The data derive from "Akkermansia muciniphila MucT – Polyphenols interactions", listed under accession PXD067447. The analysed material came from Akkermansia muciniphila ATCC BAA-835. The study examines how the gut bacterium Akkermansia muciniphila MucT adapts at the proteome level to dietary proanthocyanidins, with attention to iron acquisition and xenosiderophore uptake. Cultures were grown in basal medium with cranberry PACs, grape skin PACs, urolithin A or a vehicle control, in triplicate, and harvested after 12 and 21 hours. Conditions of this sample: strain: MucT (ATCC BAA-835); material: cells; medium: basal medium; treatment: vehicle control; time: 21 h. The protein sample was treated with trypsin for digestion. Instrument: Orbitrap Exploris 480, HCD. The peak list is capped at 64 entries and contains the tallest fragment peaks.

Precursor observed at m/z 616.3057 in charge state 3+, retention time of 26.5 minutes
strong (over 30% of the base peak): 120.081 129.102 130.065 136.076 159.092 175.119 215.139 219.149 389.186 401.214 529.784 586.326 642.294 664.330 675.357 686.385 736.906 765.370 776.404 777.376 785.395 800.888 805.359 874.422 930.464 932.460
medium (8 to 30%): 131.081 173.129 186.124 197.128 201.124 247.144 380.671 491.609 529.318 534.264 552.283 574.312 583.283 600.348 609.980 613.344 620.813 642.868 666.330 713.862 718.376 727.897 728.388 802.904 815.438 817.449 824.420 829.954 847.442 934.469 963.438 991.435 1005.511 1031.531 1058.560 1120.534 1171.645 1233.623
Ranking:
#1 VFACVSHGVLGDMARER, probability 0.99
PTMs: none
Monoisotopic mass: 1845.8978 Da
Mass error: -1.4 ppm
Bond coverage: 9 of 16
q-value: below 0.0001
Measured neutral mass: 1845.895 Da
Order not fixed by the main ion series: G8-G11, D12-E16
Explained peaks: 800.888 -> y15++, 120.081 -> imm. F, 389.186 -> y6++, 765.370 -> y14++, 664.330 -> y12++, 874.422 -> y16++, 219.149 -> a2+, 175.119 -> y1+, 247.144 -> b2+, 583.283 -> y16+++, 713.862 -> y13++, 620.813 -> y11++, 380.671 -> y6-NH3++, 534.264 -> y15+++, 552.283 -> y10++